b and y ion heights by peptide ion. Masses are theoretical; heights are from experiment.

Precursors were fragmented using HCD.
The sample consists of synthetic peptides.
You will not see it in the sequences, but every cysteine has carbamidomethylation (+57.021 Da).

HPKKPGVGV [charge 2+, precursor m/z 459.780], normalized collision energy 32
175.108 / 8 (y2)
235.119 / 40 (b2)
372.729 / 11 (b7(2+))
391.250 / 71 (y8(2+))
401.240 / 11 (b8(2+))
428.250 / 80 (y5)
556.345 / 20 (y6)
684.440 / 23 (y7)
781.493 / 100 (y8)

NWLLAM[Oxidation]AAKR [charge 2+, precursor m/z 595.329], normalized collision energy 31
175.119 / 15 (y1)
301.130 / 82 (b2)
303.214 / 5 (y2)
332.184 / 4 (y6(2+))
374.251 / 5 (y3)
388.726 / 6 (y7(2+))
414.214 / 76 (b3)
445.268 / 27 (y8(2+))
527.298 / 6 (b4)
538.308 / 16 (y9(2+))
592.324 / 20 (y5)
598.335 / 2 (b5)
663.361 / 73 (y6)
745.370 / 1 (b6)
776.445 / 100 (y7)
889.529 / 83 (y8)

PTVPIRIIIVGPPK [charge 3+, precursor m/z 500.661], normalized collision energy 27
147.113 / 2 (y1)
171.113 / 11 (y3(2+))
199.108 / 17 (b2)
244.166 / 4 (y2)
298.176 / 5 (b3)
332.711 / 1 (b6(2+))
341.218 / 5 (y3)
389.253 / 1 (b7(2+))
398.240 / 7 (y4)
445.795 / 4 (b8(2+))
497.308 / 4 (y5)
502.337 / 5 (b9(2+))
551.871 / 2 (b10(2+))
553.376 / 1 (y10(2+))
580.382 / 9 (b11(2+))
601.903 / 100 (y11(2+))
610.392 / 4 (y6)
651.437 / 55 (y12(2+))
701.961 / 65 (y13(2+))
723.476 / 1 (y7)
777.498 / 1 (b7)
836.560 / 1 (y8)
890.582 / 1 (b8)
1003.666 / 2 (b9)
1102.735 / 1 (b10)
1159.756 / 1 (b11)
1202.798 / 1 (y11)

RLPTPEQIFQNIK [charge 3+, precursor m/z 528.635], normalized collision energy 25
147.113 / 7 (y1)
184.126 / 1 (b3(2+))
234.650 / 1 (b4(2+))
251.653 / 1 (y4(2+))
260.197 / 3 (y2)
270.192 / 8 (b2)
283.176 / 12 (b5(2+))
325.187 / 13 (y5(2+))
347.698 / 22 (b6(2+))
367.245 / 1 (b3)
374.240 / 8 (y3)
381.729 / 10 (y6(2+))
411.727 / 25 (b7(2+))
445.758 / 8 (y7(2+))
468.293 / 86 (b4)
502.298 / 17 (y4)
541.803 / 7 (b9(2+))
558.806 / 21 (y9(2+))
605.833 / 1 (b10(2+))
609.330 / 1 (y10(2+))
649.367 / 100 (y5)
657.856 / 1 (y11(2+))
662.854 / 3 (b11(2+))
694.388 / 40 (b6)
719.396 / 2 (b12(2+))
762.451 / 56 (y6)
822.447 / 51 (b7)
890.509 / 27 (y7)
935.531 / 9 (b8)
1019.552 / 5 (y8)
1082.599 / 1 (b9)
1116.605 / 2 (y9)

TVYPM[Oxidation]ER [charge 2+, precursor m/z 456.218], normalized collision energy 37
175.119 / 50 (y1)
201.123 / 79 (b2)
274.628 / 63 (y4(2+))
304.162 / 20 (y2)
356.160 / 4 (y5(2+))
364.187 / 1 (b3)
451.197 / 16 (y3)
548.250 / 100 (y4)
711.313 / 46 (y5)
810.381 / 1 (y6)

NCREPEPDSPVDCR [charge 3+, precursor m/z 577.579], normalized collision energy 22
175.119 / 1 (y1)
275.081 / 4 (b2)
280.616 / 1 (b4(2+))
323.652 / 35 (y5(2+))
329.142 / 4 (b5(2+))
335.150 / 8 (y2)
367.169 / 17 (y6(2+))
393.664 / 42 (b6(2+))
431.182 / 1 (b3)
442.190 / 7 (b7(2+))
450.177 / 6 (y3)
473.208 / 100 (y8(2+))
499.703 / 12 (b8(2+))
537.730 / 1 (y9(2+))
543.219 / 31 (b9(2+))
549.245 / 7 (y4)
560.225 / 9 (b4)
586.256 / 3 (y10(2+))
591.746 / 3 (b10(2+))
641.280 / 2 (b11(2+))
646.298 / 35 (y5)
650.777 / 1 (y11(2+))
657.277 / 1 (b5)
698.794 / 2 (b12(2+))
728.828 / 9 (y12(2+))
733.330 / 16 (y6)
786.320 / 62 (b6)
808.843 / 3 (y13(2+))
848.357 / 7 (y7)
945.409 / 25 (y8)
998.400 / 6 (b8)
1074.452 / 1 (y9)
1085.432 / 10 (b9)

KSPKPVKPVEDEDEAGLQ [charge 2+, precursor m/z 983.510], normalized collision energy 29
147.076 / 23 (y1)
260.160 / 10 (y2)
313.187 / 10 (b3)
441.282 / 16 (b4)
637.403 / 11 (b6)
725.383 / 10 (b13(2+))
765.498 / 23 (b7)
789.904 / 17 (b14(2+))
825.423 / 36 (b15(2+))
853.933 / 57 (b16(2+))
875.947 / 13 (y16(2+))
910.475 / 100 (b17(2+))
919.463 / 16 (y17(2+))
1201.522 / 6 (y11)

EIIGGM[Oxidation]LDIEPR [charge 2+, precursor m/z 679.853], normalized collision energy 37
175.119 / 9 (y1)
243.134 / 44 (b2)
272.172 / 100 (y2)
356.218 / 1 (b3)
401.214 / 13 (y3)
445.226 / 1 (y7(2+))
514.298 / 48 (y4)
558.790 / 1 (y10(2+))
617.296 / 1 (b6)
629.325 / 33 (y5)
742.409 / 29 (y6)
845.407 / 1 (b8)
889.445 / 3 (y7)
946.466 / 8 (y8)
1003.488 / 35 (y9)
1116.572 / 8 (y10)

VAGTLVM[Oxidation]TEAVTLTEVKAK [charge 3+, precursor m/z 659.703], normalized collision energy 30
147.113 / 40 (y1)
171.113 / 58 (b2)
218.150 / 17 (y2)
228.134 / 22 (b3)
329.182 / 14 (b4)
346.245 / 20 (y3)
442.266 / 14 (b5)
445.313 / 13 (y4)
574.356 / 16 (y5)
645.369 / 15 (y12(2+))
675.404 / 65 (y6)
718.887 / 54 (y13(2+))
768.421 / 31 (y14(2+))
788.488 / 44 (y7)
824.963 / 23 (y15(2+))
875.487 / 12 (y16(2+))
889.535 / 100 (y8)
903.998 / 37 (y17(2+))
939.516 / 35 (y18(2+))
988.604 / 36 (y9)
1059.641 / 51 (y10)
1188.683 / 16 (y11)
1289.731 / 43 (y12)
1436.766 / 17 (y13)